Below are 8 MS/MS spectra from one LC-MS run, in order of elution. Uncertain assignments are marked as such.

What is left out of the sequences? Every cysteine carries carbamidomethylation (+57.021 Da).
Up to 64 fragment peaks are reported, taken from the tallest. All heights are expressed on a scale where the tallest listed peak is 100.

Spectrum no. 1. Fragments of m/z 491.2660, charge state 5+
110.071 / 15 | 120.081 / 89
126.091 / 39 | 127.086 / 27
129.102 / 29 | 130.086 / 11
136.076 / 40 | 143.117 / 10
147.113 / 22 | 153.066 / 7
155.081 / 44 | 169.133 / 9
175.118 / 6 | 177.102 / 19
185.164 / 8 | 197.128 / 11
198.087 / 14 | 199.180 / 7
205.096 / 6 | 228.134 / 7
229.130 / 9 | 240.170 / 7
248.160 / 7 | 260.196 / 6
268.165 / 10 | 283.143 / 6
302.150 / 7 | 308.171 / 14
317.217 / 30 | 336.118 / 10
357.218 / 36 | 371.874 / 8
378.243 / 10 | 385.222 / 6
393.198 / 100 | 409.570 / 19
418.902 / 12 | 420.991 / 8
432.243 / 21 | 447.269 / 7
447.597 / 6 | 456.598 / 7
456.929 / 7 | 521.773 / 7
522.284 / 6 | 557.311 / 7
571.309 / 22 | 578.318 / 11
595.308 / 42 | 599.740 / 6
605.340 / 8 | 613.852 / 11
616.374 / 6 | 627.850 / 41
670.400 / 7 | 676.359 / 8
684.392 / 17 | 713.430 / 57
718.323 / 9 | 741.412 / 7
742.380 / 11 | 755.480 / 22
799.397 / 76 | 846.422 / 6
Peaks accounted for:
147.113: y1 +K
260.196: y2 +L
317.217: y3 +G
432.243: y4 +D
595.308: y5 +Y
742.380: y6 +F
799.397: y7 +G
308.171: b2 +K(+42.01)H
302.150: b5++ +GHT
718.323: b6 +D
846.422: b7 +K
521.773: b9++ +PV
571.309: b10++ +V
627.850: b11++ +L
418.902: b11+++
684.392: b12++ +L
456.598: b12+++
741.412: b13++ +N
129.102: y1-H2O
130.086: y1-NH3
143.117: a1
169.133: internal PV-CO
177.102: internal GF-CO
197.128: internal PV
205.096: internal GF
228.134: internal LN
336.118: internal YDG
110.071: immonium H
120.081: immonium F
126.091: immonium K(ac)-NH3
136.076: immonium Y
456.929: b12+++ isotope
Rank 1: K(+42.01)HGHTDKPVVLLNTAGFYDGLK (confidence 98%)
PTMs: acetylation on K1 | Molecular formula: C112H174N30O32 | Theoretical neutral mass: 2451.2910 Da | Explained intensity: 57% | Cleavages seen: 16 of 21 | Protein match: Cytokinin riboside 5'-monophosphate phosphoribohydrolase (SCO5491, Q9Z588) | Protein positions: 121-142

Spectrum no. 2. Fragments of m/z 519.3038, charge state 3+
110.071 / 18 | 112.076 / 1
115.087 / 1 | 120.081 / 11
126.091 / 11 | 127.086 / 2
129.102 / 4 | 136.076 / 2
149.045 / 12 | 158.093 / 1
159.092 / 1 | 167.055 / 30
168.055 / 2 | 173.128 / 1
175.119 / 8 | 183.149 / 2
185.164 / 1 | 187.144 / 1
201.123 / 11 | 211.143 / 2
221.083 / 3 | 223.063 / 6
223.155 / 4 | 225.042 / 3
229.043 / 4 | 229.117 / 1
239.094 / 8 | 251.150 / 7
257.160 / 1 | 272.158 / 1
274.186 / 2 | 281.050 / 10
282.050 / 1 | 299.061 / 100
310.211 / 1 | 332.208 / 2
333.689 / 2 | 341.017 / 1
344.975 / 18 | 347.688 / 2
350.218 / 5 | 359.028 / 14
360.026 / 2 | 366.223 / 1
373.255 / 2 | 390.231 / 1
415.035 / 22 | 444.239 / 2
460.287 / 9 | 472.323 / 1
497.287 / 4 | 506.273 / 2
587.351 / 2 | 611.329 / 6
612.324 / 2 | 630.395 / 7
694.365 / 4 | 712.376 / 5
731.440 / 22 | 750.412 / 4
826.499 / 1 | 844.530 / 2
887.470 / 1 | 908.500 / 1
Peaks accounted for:
175.119: y1 +R
274.186: y2 +V
373.255: y3 +V
460.287: y4 +S
630.395: y5 +K(+42.01)
731.440: y6 +T
366.223: y6++
844.530: y7 +L
251.150: b2 +HL
350.218: b3 +V
497.287: b4 +F
611.329: b5 +N
712.376: b6 +T
158.093: y1-NH3
257.160: y2-NH3
332.208: b3-H2O
694.365: b6-H2O
347.688: b6-H2O++
908.500: b8-H2O
223.155: a2
110.071: immonium H
120.081: immonium F
126.091: immonium K(ac)-NH3
Rank 1: HLVFNTLTK(+42.01)SVVR (confidence 99%)
PTMs: acetylation on K9 | Molecular formula: C71H118N20O19 | Theoretical neutral mass: 1554.8882 Da | Explained intensity: 32% | Cleavages seen: 11 of 12 | Protein match: Large glycine/alanine rich protein (SCO3285, Q9X877) | Protein positions: 287-299

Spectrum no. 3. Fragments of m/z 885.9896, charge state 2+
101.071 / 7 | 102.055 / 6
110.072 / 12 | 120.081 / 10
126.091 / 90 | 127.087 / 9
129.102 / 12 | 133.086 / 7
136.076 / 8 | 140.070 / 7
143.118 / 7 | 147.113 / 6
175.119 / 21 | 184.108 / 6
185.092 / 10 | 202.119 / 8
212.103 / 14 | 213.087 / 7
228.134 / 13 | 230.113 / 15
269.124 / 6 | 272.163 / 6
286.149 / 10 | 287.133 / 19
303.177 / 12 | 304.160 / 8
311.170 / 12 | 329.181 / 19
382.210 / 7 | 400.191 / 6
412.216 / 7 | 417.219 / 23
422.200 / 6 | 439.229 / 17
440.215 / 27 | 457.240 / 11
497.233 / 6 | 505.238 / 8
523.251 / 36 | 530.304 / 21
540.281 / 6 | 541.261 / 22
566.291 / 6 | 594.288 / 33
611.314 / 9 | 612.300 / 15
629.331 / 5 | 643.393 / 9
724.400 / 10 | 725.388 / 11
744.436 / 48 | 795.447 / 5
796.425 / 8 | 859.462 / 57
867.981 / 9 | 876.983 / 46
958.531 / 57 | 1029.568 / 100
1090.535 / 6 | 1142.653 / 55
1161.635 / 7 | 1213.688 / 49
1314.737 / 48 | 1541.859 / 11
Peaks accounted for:
175.119: y1 +R
303.177: y2 +Q
417.219: y3 +N
530.304: y4 +I
643.393: y5 +I
744.436: y6 +T
859.462: y7 +D
958.531: y8 +V
1029.568: y9 +A
1142.653: y10 +L
1213.688: y11 +A
1314.737: y12 +T
1541.859: y14 +GK(+42.01)
230.113: b2 +QT
287.133: b3 +G
457.240: b4 +K(+42.01)
629.331: b6 +TA
286.149: y2-NH3
400.191: y3-NH3
212.103: b2-H2O
213.087: b2-NH3
269.124: b3-H2O
439.229: b4-H2O
440.215: b4-NH3
540.281: b5-H2O
541.261: b5-NH3
611.314: b6-H2O
612.300: b6-NH3
724.400: b7-H2O
725.388: b7-NH3
796.425: b8-NH3
101.071: a1
202.119: a2
876.983: prec-H2O++
228.134: internal GK(+42.01)
272.163: internal K(+42.01)T
311.170: internal TGK(+42.01)-H2O
329.181: internal TGK(+42.01)
126.091: immonium K(ac)-NH3
143.118: immonium K(ac)
Rank 1: QTGK(+42.01)TALAVDTIINQR (confidence 99%)
PTMs: acetylation on K4 | Molecular formula: C75H131N23O26 | Theoretical neutral mass: 1769.9636 Da | Explained intensity: 80% | Cleavages seen: 14 of 15 | Protein match: ATP synthase subunit alpha (atpA, Q9K4D5) | Protein positions: 176-191

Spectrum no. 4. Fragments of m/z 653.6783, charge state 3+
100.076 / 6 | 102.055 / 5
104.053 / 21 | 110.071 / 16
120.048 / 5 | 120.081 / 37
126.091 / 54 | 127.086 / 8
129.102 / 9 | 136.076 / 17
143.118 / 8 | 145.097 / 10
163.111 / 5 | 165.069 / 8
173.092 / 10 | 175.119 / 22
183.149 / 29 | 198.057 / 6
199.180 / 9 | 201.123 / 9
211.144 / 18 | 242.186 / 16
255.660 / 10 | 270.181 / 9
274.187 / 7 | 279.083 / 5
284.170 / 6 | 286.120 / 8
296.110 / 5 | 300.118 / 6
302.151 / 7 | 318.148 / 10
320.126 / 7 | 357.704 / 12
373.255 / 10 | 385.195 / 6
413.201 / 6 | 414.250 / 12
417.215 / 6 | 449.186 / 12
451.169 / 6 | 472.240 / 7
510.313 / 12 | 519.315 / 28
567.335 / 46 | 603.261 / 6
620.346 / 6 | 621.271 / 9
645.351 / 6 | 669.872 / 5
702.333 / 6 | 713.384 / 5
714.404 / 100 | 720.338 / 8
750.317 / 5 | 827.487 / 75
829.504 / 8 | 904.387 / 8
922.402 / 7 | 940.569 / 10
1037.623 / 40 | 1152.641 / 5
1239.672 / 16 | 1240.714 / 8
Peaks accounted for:
175.119: y1 +R
274.187: y2 +V
373.255: y3 +V
510.313: y4 +H
255.660: y4++
567.335: y5 +G
284.170: y5++
714.404: y6 +F
357.704: y6++
827.487: y7 +I
414.250: y7++
940.569: y8 +I
1037.623: y9 +P
519.315: y9++
1152.641: y10 +D
1239.672: y11 +S
620.346: y11++
669.872: y12++ +V
173.092: b2 +AT
451.169: b4 +MM(+15.99)
621.271: b5 +K(+42.01)
720.338: b6 +V
922.402: b8 +SD
286.120: b3-H2O
603.261: b5-H2O
702.333: b6-H2O
904.387: b8-H2O
145.097: a2
183.149: internal PI-CO
211.144: internal PI
242.186: internal K(+42.01)V-CO
270.181: internal K(+42.01)V
279.083: internal MM(+15.99)
300.118: internal SDP
318.148: internal M(+15.99)K(+42.01)
413.201: internal SDPI
417.215: internal M(+15.99)K(+42.01)V
449.186: internal MM(+15.99)K(+42.01)
472.240: internal K(+42.01)VSD
104.053: immonium M
110.071: immonium H
120.081: immonium F
126.091: immonium K(ac)-NH3
143.118: immonium K(ac)
Rank 1: ATMM(+15.99)K(+42.01)VSDPIIFGHVVR (confidence 50%); else ATM(+15.99)MK(+42.01)VSDPIIFGHVVR (confidence 50%)
Positional isomers that this scan does not fully resolve.
Protein match: Isocitrate dehydrogenase [NADP] (idh, Q9KZF3) | Protein positions: 256-272

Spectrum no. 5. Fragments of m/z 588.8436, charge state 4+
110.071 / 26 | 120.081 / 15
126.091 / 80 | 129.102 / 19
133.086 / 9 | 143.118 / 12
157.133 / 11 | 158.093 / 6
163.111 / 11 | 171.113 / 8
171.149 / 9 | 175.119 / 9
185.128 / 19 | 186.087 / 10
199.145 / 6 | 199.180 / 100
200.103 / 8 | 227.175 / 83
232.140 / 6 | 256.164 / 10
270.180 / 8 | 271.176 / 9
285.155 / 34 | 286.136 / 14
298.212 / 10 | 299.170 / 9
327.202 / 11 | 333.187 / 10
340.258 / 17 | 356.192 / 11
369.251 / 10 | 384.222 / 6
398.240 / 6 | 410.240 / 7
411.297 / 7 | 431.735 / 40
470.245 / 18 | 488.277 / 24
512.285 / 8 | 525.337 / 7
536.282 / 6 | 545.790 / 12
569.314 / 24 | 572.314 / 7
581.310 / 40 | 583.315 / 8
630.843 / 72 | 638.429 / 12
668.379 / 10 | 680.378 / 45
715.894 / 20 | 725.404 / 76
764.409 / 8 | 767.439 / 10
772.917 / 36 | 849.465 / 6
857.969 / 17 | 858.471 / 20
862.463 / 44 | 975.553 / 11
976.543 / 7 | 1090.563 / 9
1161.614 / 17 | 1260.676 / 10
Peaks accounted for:
175.119: y1 +R
232.140: y2 +G
333.187: y3 +T
470.245: y4 +H
569.314: y5 +V
668.379: y6 +V
725.404: y7 +G
862.463: y8 +H
431.735: y8++
975.553: y9 +I
488.277: y9++
545.790: y10++ +D
1161.614: y11 +A
581.310: y11++
1260.676: y12 +V
630.843: y12++
680.378: y13++ +V
715.894: y14++ +A
772.917: y15++ +N
857.969: y16++ +K(+42.01)
572.314: y16+++
227.175: b2 +LL
340.258: b3 +L
411.297: b4 +A
638.429: b7 +AGV
158.093: y1-NH3
764.409: y15-NH3++
199.180: a2
157.133: internal LA-CO
171.113: internal AV
171.149: internal VV-CO
185.128: internal LA
186.087: internal NA
199.145: internal VV
200.103: internal AAG
256.164: internal LAA
270.180: internal VK(+42.01)
285.155: internal K(+42.01)N
298.212: internal LLA
299.170: internal AAGV
327.202: internal GVK(+42.01)
356.192: internal K(+42.01)NA
369.251: internal LLAA
384.222: internal VK(+42.01)N
398.240: internal AGVK(+42.01)
110.071: immonium H
126.091: immonium K(ac)-NH3
143.118: immonium K(ac)
858.471: y16++ isotope
Rank 1: LLLAAGVK(+42.01)NAVVADIHGVVHTGR (confidence 99%)
PTMs: acetylation on K8 | Molecular formula: C105H178N32O29 | Theoretical neutral mass: 2351.3437 Da | Explained intensity: 88% | Cleavages seen: 19 of 22 | Protein match: Malate oxidoreductase (SCO2951, Q9L1U4) | Protein positions: 280-302

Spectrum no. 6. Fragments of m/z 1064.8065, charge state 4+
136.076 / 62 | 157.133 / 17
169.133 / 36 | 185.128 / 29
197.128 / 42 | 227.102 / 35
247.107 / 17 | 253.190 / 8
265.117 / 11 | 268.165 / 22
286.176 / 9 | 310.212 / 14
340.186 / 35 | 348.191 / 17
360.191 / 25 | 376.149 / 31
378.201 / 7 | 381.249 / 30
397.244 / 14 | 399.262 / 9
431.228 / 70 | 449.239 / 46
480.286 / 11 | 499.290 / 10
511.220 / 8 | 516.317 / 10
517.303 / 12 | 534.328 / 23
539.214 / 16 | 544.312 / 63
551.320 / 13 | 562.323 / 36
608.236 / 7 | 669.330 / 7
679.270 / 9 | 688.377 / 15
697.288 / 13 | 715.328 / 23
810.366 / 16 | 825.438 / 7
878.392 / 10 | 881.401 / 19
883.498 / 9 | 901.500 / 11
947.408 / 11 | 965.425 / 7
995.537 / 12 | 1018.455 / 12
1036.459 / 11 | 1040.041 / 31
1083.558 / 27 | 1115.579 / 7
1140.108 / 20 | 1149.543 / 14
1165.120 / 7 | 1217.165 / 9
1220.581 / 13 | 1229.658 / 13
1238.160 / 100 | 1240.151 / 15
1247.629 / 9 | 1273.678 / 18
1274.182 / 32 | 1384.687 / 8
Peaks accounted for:
551.320: y5
688.377: y6 +H
825.438: y7 +H
995.537: y8 +K(+42.01)
1247.629: y10 +HD
1384.687: y11 +H
1040.041: y17++
1083.558: y18++ +S
1140.108: y19++ +I
1238.160: y21++ +PV
1273.678: y22++ +A
185.128: b2 +AL
348.191: b3 +Y
449.239: b4 +T
562.323: b5 +L
901.500: b8 +PEL
431.228: b4-H2O
544.312: b5-H2O
883.498: b8-H2O
157.133: a2
534.328: a5
169.133: internal PV-CO
197.128: internal PV
227.102: internal PE
247.107: internal YT-H2O
265.117: internal YT
268.165: internal APV
310.212: internal PVI
340.186: internal LPE
360.191: internal LYT-H2O
376.149: internal PYD
378.201: internal LYT
381.249: internal LAPV
397.244: internal PVIS
539.214: internal PYDY
715.328: internal PELPYD
136.076: immonium Y
1274.182: y22++ isotope
Rank 1: ALYTLPELPYDYSALAPVISPEIIELHHDK(+42.01)HHAAYVK (confidence 90%)
PTMs: acetylation on K30 | Molecular formula: C200H299N47O56 | Theoretical neutral mass: 4255.1994 Da | Explained intensity: 79% | Cleavages seen: 16 of 36 | Protein match: Superoxide dismutase (sodF2, Q7AKR0) | Protein positions: 2-38

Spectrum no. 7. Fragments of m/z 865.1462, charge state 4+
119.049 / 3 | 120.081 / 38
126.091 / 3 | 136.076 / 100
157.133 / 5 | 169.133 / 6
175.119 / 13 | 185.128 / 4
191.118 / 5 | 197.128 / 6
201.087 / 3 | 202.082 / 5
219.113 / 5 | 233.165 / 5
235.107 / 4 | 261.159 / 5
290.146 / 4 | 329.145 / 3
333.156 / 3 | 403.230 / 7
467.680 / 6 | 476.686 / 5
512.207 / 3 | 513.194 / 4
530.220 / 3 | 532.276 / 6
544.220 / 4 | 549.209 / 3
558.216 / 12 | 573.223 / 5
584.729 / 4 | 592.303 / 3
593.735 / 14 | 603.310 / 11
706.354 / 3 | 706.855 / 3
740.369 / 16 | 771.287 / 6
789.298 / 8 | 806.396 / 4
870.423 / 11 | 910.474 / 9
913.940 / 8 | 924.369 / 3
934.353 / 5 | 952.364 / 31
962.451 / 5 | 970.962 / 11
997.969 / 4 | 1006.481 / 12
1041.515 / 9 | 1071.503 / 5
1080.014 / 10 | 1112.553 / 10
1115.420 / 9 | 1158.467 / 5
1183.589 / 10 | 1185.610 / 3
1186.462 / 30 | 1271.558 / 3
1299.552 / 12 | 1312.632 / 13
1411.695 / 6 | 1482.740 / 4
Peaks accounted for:
175.119: y1 +R
290.146: y2 +D
403.230: y3 +L
532.276: y4 +E
603.310: y5 +A
740.369: y6 +H
910.474: y7 +K(+42.01)
1041.515: y8 +M
1112.553: y9 +A
1183.589: y10 +A
592.303: y10++
1312.632: y11 +E
1411.695: y12 +V
706.354: y12++
1482.740: y13 +A
806.396: y14++ +E
870.423: y16++ +GA
913.940: y17++ +S
970.962: y18++ +N
1006.481: y19++ +A
1080.014: y20++ +F
962.451: y26+++
573.223: b5
789.298: b7 +ES
952.364: b8 +Y
476.686: b8++
1115.420: b9 +Y
558.216: b9++
1186.462: b10 +A
593.735: b10++
1299.552: b11 +I
997.969: y19-NH3++
1071.503: y20-NH3++
771.287: b7-H2O
934.353: b8-H2O
467.680: b8-H2O++
549.209: b9-H2O++
584.729: b10-H2O++
924.369: a8
1158.467: a10
1271.558: a11
157.133: internal AI-CO
185.128: internal AI
191.118: internal FA-CO
201.087: internal AE
202.082: internal NS
219.113: internal FA
233.165: internal IF-CO
235.107: internal YA
261.159: internal IF
329.145: internal GAEA
333.156: internal FAN
120.081: immonium F
126.091: immonium K(ac)-NH3
136.076: immonium Y
706.855: y12++ isotope
Rank 1: ERGDDESYYAIFANSGAEAVEAAMK(+42.01)HAELDR (confidence 99%)
PTMs: acetylation on K25 | Molecular formula: C147H221N41O54S | Theoretical neutral mass: 3456.5528 Da | Explained intensity: 94% | Cleavages seen: 24 of 30 | Protein match: Diaminobutyrate-pyruvate aminotransferase (SCO6279, Q93S10) | Protein positions: 106-136

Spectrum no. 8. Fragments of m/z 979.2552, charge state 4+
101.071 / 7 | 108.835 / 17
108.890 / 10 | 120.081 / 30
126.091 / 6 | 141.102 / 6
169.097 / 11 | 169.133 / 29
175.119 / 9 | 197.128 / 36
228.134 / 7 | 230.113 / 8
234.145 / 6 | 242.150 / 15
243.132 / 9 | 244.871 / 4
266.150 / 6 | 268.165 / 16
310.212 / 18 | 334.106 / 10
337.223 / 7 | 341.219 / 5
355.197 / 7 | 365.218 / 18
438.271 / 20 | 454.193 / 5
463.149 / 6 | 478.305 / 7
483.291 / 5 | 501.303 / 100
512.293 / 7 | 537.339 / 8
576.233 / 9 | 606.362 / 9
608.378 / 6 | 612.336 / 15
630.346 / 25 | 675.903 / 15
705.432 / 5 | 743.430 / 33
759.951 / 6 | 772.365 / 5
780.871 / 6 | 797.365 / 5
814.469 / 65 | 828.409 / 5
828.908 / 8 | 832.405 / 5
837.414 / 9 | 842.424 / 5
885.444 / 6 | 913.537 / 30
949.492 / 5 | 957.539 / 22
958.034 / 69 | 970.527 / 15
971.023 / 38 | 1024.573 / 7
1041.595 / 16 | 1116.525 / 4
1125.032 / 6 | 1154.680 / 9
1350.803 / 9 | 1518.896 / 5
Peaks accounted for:
234.145: y2 +SK
501.303: y4 +PK(+42.01)
630.346: y5 +E
743.430: y6 +I
814.469: y7 +A
913.537: y8 +V
1041.595: y9 +Q
1154.680: y10 +I
1350.803: y12 +PV
675.903: y12++
1518.896: y14 +PA
759.951: y14++
230.113: b2 +QT
832.405: b8
780.871: b15++
837.414: b16++ +I
1125.032: b21++
483.291: y4-H2O
242.150: y4-H2O++
612.336: y5-H2O
1024.573: y9-NH3
512.293: y9-H2O++
772.365: b15-NH3++
828.409: b16-H2O++
828.908: b16-NH3++
885.444: b17-NH3++
1116.525: b21-NH3++
101.071: a1
141.102: internal PA-CO
169.097: internal PA
169.133: internal PV-CO
197.128: internal PV
228.134: internal QV
243.132: internal LE
266.150: internal PAP
268.165: internal PK(+42.01)
310.212: internal PVI
334.106: internal SMD
341.219: internal VIQ
355.197: internal PK(+42.01)S
365.218: internal PAPV
438.271: internal PVIQ
463.149: internal ESMD
478.305: internal PAPVI
537.339: internal PVIQV
606.362: internal PAPVIQ
608.378: internal PVIQVA
120.081: immonium F
126.091: immonium K(ac)-NH3
Rank 1: QTTTGETLSDDKSPVILESMDFPAPVIQVAIEPK(+42.01)SK (confidence 90%)
PTMs: acetylation on K34 | Molecular formula: C172H281N41O60S | Theoretical neutral mass: 3912.9918 Da | Explained intensity: 76% | Cleavages seen: 15 of 35 | Protein match: Elongation factor G 1 (fusA, P40173) | Protein positions: 395-430

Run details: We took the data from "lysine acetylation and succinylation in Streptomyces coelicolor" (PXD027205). The sample was sourced from Streptomyces coelicolor. Conditions of this sample: strain: M145; material: mycelium cells; medium: TSB with 50 mM glucose; time: log phase, 2 days. The proteins underwent trypsin digestion. Fragmentation: HCD; instrument: Q Exactive HF-X.